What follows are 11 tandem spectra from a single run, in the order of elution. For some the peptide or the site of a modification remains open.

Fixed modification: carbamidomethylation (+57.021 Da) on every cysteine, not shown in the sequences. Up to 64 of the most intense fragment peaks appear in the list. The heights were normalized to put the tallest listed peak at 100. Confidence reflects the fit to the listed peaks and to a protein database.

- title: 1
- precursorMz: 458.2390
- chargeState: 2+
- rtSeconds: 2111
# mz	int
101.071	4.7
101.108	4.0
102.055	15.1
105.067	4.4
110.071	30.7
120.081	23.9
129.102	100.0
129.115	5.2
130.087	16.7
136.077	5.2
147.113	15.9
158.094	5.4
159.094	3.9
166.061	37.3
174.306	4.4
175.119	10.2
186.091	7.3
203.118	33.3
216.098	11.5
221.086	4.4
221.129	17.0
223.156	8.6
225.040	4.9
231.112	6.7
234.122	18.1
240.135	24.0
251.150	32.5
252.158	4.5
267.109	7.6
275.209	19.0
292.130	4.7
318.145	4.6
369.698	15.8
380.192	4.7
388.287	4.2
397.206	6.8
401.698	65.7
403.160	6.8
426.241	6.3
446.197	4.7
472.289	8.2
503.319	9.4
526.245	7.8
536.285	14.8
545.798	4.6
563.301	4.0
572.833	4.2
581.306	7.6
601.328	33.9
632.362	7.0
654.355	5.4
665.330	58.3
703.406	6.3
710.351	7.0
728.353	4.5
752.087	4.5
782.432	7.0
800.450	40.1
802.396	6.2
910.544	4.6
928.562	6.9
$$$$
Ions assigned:
m/z 175.12: y1 +R
m/z 536.29: y4 +LM[Oxidation]T
m/z 665.33: y5 +E
m/z 401.70: y6(2+) +H
m/z 251.15: b2 +IH
m/z 380.19: b3 +E
m/z 158.09: y1-NH3
m/z 472.29: y4-CH4SO
m/z 601.33: y5-CH4SO
m/z 369.70: y6-CH4SO(2+)
m/z 223.16: a2
m/z 426.24: prec-CH4SO(2+)
m/z 102.06: E immonium
m/z 110.07: H immonium
m/z 129.12: R immonium
ID: IHELM[Oxidation]TR (more likely than not)

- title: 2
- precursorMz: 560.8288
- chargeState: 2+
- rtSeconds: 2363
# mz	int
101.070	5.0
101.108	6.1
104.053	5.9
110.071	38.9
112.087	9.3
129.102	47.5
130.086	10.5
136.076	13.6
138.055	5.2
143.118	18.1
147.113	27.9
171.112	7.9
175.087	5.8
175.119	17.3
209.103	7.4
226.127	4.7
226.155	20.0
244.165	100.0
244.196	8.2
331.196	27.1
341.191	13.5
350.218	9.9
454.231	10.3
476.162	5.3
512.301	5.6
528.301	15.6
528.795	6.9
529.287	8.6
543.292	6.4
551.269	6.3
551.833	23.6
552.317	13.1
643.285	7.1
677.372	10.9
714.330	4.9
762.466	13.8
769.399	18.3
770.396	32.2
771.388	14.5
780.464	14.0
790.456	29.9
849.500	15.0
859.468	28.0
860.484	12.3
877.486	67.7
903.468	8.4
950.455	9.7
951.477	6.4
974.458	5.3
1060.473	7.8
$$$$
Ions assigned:
m/z 147.11: y1 +K
m/z 244.17: y2 +P
m/z 331.20: y3 +S
m/z 780.46: y8
m/z 512.30: y10(2+) +SR
m/z 341.19: b3 +PSR
m/z 677.37: b7
m/z 790.46: b8 +L
m/z 877.49: b9 +S
m/z 129.10: y1-H2O
m/z 130.09: y1-NH3
m/z 226.16: y2-H2O
m/z 859.47: b9-H2O
m/z 762.47: a8
m/z 552.32: prec-NH3(2+)
m/z 101.11: K immonium
m/z 112.09: R-NH3 immonium
ID: PSRPPAALSPK (highly likely)
Mods: none | Molecular formula: C50H85N15O14 | Cleavages seen: 6 of 10 | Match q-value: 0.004 | Order not fixed by the main ion series: S2-R3, P4-A7

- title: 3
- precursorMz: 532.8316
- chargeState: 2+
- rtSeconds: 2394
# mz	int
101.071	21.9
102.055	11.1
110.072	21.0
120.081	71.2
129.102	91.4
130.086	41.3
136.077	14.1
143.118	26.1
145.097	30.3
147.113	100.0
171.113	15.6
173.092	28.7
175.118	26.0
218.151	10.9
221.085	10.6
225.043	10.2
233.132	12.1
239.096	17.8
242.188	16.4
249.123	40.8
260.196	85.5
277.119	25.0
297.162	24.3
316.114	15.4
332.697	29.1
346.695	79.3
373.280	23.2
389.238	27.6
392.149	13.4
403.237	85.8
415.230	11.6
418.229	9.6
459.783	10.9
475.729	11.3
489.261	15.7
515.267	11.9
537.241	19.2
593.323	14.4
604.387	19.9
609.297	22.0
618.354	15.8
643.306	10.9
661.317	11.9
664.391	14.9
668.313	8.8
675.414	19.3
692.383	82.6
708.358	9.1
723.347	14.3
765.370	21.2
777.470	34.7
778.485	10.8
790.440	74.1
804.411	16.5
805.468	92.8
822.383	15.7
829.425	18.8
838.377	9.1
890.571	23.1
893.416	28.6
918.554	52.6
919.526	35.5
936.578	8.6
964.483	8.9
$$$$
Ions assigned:
m/z 147.11: y1 +K
m/z 260.20: y2 +L
m/z 373.28: y3 +I
m/z 297.16: b5(2+)
m/z 692.38: b6 +V
m/z 346.70: b6(2+)
m/z 805.47: b7 +I
m/z 403.24: b7(2+)
m/z 918.55: b8 +L
m/z 459.78: b8(2+)
m/z 129.10: y1-H2O
m/z 130.09: y1-NH3
m/z 242.19: y2-H2O
m/z 389.24: y7-H2O(2+)
m/z 664.39: a6
m/z 777.47: a7
m/z 102.06: E immonium
m/z 110.07: H immonium
ID: RIEHGVILK (about even)

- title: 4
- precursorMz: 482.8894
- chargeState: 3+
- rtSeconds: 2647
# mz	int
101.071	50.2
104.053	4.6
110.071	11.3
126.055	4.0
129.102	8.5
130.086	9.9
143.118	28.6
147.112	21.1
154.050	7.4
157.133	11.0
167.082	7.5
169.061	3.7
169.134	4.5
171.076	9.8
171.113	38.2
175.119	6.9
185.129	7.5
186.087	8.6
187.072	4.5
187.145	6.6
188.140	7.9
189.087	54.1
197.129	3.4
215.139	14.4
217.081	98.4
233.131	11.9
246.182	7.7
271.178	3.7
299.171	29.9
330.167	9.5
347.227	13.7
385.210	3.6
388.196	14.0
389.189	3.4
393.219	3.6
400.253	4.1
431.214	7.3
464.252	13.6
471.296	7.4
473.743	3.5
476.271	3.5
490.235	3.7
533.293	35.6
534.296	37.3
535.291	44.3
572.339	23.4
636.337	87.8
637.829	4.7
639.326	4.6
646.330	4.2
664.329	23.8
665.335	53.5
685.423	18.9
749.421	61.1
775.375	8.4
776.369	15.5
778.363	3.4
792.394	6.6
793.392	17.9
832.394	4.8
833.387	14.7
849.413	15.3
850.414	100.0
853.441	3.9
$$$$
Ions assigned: no assignments
ID: none found
Some peaks fit a peptide that may have been co-isolated: LGQMGETVK (2+, m/z 481.75): y1 147.11, b2 171.11, y2 246.18, b3 299.17, y3 347.23, y4 476.27, y5 533.29, y6 664.33, y7 792.39, y8 849.41

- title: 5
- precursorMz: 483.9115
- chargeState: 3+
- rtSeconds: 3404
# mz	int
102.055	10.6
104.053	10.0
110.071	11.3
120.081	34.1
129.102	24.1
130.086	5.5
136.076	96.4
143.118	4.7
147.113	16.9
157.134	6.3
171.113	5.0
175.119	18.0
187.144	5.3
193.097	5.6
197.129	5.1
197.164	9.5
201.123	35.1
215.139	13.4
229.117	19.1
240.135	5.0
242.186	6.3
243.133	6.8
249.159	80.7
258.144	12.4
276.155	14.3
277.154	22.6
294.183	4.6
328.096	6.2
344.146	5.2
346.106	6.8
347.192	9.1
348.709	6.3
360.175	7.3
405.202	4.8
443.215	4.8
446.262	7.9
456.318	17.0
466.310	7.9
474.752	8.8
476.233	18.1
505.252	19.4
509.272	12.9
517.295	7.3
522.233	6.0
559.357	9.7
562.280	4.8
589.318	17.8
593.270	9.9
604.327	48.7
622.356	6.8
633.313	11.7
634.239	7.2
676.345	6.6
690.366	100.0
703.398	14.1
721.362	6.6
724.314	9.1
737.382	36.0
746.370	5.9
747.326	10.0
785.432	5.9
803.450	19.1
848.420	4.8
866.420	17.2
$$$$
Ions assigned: no assignments
ID: not identified

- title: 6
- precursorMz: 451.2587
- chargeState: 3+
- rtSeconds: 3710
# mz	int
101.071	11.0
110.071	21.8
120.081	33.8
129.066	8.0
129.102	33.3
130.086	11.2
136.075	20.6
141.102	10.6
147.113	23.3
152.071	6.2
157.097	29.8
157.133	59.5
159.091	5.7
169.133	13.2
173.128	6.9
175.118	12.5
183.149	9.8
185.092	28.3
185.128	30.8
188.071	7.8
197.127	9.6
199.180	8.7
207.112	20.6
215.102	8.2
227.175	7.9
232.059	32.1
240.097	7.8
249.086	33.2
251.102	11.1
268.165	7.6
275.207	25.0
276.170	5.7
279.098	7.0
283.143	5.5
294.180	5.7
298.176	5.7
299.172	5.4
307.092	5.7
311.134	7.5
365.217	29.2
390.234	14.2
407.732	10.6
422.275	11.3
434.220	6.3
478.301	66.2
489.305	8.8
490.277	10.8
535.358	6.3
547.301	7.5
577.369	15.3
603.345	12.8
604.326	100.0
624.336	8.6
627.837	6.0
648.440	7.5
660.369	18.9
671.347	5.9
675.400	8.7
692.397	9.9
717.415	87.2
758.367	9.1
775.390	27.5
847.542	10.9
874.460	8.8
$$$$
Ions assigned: no assignments
ID: unidentified

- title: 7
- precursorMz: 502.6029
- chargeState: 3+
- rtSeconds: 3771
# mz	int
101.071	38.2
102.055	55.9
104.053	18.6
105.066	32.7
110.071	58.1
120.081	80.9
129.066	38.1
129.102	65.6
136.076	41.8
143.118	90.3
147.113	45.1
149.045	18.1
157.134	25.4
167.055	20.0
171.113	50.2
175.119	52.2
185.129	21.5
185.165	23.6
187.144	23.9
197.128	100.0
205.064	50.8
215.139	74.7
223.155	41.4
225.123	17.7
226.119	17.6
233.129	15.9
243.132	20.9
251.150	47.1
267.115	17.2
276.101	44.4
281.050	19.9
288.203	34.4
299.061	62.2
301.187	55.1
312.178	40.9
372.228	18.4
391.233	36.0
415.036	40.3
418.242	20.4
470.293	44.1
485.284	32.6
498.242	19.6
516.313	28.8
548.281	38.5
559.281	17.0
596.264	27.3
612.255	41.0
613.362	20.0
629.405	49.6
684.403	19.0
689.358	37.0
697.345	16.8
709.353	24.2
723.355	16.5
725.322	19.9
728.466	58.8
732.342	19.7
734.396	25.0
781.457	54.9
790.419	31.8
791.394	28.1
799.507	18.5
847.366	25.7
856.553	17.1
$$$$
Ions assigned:
m/z 147.11: y1 +K
m/z 301.19: y3 +PG
m/z 372.23: y4 +A
m/z 684.40: y8
m/z 781.46: y9 +P
m/z 391.23: y9(2+)
m/z 612.26: b5
m/z 129.10: y1-H2O
m/z 559.28: b11-NH3(2+)
m/z 101.07: Q immonium
m/z 110.07: H immonium
ID: SCQVHIPGAALAPGK (highly likely)
Mods: only the fixed ones | Molecular formula: C65H108N20O19S | Cleavages seen: 6 of 14 | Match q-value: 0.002 | Protein match: Molybdenum import ATP-binding protein ModC (modC, Q1MA70) | Order not fixed by the main ion series: S1-H5, G8-L11, P13-G14
Further peaks fit a co-eluting peptide: HLPAEIDSFADHR (3+, m/z 503.25): y1 175.12, b2 251.15, y2 312.18, y4 498.24, b5 548.28, y6 732.34, y7 847.37

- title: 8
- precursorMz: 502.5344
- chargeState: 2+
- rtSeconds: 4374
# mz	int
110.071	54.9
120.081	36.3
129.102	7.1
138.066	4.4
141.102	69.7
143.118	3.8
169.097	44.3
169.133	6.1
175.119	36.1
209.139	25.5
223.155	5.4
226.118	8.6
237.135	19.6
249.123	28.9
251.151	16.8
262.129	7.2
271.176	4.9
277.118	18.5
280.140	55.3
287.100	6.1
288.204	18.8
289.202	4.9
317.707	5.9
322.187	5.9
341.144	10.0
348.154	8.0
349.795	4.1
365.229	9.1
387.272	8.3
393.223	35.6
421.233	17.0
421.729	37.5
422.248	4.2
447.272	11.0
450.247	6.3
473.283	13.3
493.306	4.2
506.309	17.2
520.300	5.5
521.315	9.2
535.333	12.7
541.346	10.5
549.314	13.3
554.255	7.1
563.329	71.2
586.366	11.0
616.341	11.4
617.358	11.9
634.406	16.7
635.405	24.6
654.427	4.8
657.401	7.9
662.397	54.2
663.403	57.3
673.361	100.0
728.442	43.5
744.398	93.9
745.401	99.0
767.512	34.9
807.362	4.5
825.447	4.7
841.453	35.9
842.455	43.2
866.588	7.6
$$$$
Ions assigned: no assignments
ID: none found
Some peaks fit a peptide that may have been co-isolated: AAHLLGVPAGDNVIR (3+, m/z 501.62): y1 175.12, b3 280.14, y2 288.20, y3 387.27, b4 393.22, b5 506.31, b6 563.33, y5 616.34, b7 662.40, y6 673.36, y7 744.40, y8 841.45

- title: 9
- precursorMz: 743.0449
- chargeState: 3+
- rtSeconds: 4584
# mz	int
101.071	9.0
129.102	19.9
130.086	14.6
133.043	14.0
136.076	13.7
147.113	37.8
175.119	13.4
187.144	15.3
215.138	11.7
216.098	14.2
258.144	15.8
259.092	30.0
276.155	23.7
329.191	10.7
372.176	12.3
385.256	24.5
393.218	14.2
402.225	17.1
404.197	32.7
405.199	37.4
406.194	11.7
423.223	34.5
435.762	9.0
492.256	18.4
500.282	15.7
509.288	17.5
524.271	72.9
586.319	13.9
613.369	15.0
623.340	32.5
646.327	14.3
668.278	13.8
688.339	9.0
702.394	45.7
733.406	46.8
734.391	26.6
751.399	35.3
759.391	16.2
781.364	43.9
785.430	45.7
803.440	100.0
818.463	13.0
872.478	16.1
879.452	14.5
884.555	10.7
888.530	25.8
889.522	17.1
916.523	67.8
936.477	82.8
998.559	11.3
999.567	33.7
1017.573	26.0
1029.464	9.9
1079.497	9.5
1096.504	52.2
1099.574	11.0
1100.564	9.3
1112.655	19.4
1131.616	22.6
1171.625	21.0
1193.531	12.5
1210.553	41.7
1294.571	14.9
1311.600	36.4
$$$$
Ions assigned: no assignments
ID: unassigned

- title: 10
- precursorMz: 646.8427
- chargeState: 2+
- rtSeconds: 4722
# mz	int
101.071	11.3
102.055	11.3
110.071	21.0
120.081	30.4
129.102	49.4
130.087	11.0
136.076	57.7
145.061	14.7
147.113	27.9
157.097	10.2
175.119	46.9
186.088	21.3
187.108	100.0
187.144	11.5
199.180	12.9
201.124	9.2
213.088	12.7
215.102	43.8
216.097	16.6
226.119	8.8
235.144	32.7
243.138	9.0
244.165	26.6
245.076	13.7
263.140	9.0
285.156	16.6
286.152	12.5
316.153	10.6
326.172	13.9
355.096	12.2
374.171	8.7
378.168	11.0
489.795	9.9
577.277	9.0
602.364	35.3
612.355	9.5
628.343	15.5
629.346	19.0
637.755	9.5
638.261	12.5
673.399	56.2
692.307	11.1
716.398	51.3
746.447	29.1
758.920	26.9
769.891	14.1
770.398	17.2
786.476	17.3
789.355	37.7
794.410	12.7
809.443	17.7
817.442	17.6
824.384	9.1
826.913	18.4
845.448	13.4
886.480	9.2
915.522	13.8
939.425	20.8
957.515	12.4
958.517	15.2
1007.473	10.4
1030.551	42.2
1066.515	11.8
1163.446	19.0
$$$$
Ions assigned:
m/z 175.12: y1 +R
m/z 602.36: y6
m/z 673.40: y7 +A
m/z 786.48: y8 +L
m/z 915.52: y9 +E
m/z 1030.55: y10 +D
m/z 263.14: b2 +VY
m/z 378.17: b3 +D
m/z 235.14: a2
m/z 186.09: internal-AGG
m/z 216.10: internal-GGT
m/z 102.06: E immonium
m/z 136.08: Y immonium
ID: VYDELAGGTLVR (highly likely)
Mods: none | Molecular formula: C57H93N15O19 | Cleavages seen: 6 of 11 | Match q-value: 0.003 | Order not fixed by the main ion series: V1-Y2, G7-V11

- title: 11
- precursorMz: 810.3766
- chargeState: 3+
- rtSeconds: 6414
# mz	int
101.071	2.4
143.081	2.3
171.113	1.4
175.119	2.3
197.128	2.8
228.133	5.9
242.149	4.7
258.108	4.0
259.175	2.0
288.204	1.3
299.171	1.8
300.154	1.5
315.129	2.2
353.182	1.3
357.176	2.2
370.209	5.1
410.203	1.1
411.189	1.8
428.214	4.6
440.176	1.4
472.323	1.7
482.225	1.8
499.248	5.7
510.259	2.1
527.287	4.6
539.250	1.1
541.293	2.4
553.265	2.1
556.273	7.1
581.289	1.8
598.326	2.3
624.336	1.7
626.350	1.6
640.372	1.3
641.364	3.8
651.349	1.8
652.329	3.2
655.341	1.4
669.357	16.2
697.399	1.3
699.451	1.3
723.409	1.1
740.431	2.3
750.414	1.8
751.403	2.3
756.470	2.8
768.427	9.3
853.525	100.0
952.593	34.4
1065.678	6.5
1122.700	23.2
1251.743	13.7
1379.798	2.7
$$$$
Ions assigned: no assignments
ID: unidentified

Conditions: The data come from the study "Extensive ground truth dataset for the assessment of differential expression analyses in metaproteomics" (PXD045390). Proteolysis: trypsin. The peptide ions were fragmented by HCD; the mass spectrometer was Orbitrap Exploris 480.